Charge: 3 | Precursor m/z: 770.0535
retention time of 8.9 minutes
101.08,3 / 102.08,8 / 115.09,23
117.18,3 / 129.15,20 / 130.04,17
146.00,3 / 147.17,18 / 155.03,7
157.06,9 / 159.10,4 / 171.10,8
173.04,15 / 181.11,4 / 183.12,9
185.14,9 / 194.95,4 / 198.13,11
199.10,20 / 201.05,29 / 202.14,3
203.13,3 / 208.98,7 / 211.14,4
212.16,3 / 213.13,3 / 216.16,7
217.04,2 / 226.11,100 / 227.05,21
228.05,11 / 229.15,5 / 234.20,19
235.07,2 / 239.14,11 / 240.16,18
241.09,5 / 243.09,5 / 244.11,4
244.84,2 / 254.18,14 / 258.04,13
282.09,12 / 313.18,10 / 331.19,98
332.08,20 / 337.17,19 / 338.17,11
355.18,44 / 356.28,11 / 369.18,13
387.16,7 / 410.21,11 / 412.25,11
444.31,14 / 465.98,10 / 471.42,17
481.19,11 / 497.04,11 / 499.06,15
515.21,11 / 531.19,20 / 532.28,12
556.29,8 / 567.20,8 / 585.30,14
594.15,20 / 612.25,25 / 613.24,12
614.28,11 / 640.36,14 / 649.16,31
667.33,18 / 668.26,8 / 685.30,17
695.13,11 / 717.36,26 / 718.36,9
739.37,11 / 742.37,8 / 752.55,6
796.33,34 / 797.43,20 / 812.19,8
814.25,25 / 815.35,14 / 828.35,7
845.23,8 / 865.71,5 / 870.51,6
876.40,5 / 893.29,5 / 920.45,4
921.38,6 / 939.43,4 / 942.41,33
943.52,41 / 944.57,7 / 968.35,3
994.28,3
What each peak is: {"147.17": "y1", "234.20": "y2", "331.19": "y3", "444.31": "y4", "531.19": "y5", "717.36": "y6", "845.23": "y7", "942.41": "y8", "649.16": "y11^2", "201.05": "b2", "556.29": "b5", "685.30": "b6", "814.25": "b7", "796.33": "b14^2", "129.15": "y1-H2O", "216.16": "y2-H2O", "313.18": "y3-H2O", "828.35": "y7-NH3", "183.12": "b2-H2O", "282.09": "b3-H2O", "410.21": "b4-H2O", "667.33": "b6-H2O", "102.08": "a1", "173.04": "a2", "159.10": "imm W", "668.26": "b6-H2O M+1", "718.36": "y6 M+1", "815.35": "b7 M+1"}
Candidate: EAVQKEEPTPQEPQWSLPSK (prob. 99%)
Chemical formula: C102H158N26O35
Monoisotopic mass: 2307.1383 Da
Backbone bonds with an ion: 13 of 19
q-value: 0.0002
Observed mass: 2307.139 Da
Order not shown by the fragments: E1-A2, V3-K5, P8-T9, P10-E12

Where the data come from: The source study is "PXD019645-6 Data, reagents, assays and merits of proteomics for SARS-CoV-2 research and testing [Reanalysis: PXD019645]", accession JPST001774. Protein digestion was performed with trypsin. For these measurements the instrument was Orbitrap Fusion Lumos. Fragment masses are of low resolution, good to about 0.5 m/z.